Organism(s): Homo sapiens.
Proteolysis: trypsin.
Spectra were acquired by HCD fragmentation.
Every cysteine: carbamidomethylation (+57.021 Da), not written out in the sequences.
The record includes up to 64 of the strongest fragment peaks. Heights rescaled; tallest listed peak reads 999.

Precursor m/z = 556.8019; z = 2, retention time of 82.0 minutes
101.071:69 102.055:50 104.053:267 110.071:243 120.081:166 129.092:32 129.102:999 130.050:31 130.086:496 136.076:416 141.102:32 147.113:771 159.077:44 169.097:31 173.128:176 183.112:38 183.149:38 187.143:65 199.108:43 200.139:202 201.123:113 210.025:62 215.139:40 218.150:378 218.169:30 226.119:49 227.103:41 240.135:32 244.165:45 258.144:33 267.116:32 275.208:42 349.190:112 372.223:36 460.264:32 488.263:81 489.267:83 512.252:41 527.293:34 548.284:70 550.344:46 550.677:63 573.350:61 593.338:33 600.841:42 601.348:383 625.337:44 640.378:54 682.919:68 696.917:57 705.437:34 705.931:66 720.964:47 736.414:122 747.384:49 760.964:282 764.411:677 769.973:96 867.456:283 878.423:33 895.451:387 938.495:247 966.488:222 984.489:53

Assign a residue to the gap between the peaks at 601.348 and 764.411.
A difference of 163.063 is observed; it matches tyrosine (Y), residue mass 163.063.

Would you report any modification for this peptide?
None.

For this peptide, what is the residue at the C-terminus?
Lysine, i.e. K.

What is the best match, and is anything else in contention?
RISMLYMAK 99%

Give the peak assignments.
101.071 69 unknown
102.055 50 unknown
104.053 267 M immonium
110.071 243 unknown
120.081 166 unknown
129.092 32 unknown
129.102 999 y1-H2O
130.050 31 unknown
130.086 496 y1-NH3
136.076 416 Y immonium
141.102 32 unknown
147.113 771 y1
159.077 44 unknown
169.097 31 unknown
173.128 176 unknown
183.112 38 unknown
183.149 38 unknown
187.143 65 unknown
199.108 43 unknown
200.139 202 y2-H2O
201.123 113 y2-NH3
210.025 62 unknown
215.139 40 unknown
218.150 378 y2
218.169 30 unknown
226.119 49 unknown
227.103 41 unknown
240.135 32 unknown
244.165 45 unknown
258.144 33 unknown
267.116 32 unknown
275.208 42 unknown
349.190 112 y3
372.223 36 unknown
460.264 32 unknown
488.263 81 b4
489.267 83 unknown
512.252 41 y4
527.293 34 unknown
548.284 70 precursor-NH3^2+
550.344 46 unknown
550.677 63 unknown
573.350 61 a5
593.338 33 unknown
600.841 42 unknown
601.348 383 b5
625.337 44 y5
640.378 54 unknown
682.919 68 unknown
696.917 57 unknown
705.437 34 unknown
705.931 66 unknown
720.964 47 unknown
736.414 122 a6
747.384 49 b6-NH3
760.964 282 unknown
764.411 677 b6
769.973 96 unknown
867.456 283 a7
878.423 33 b7-NH3
895.451 387 b7
938.495 247 a8
966.488 222 b8
984.489 53 unknown

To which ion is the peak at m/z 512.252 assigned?
Assignment for m/z 512.252: y4, i.e. the last 4 residues (YMAK), charge 1+.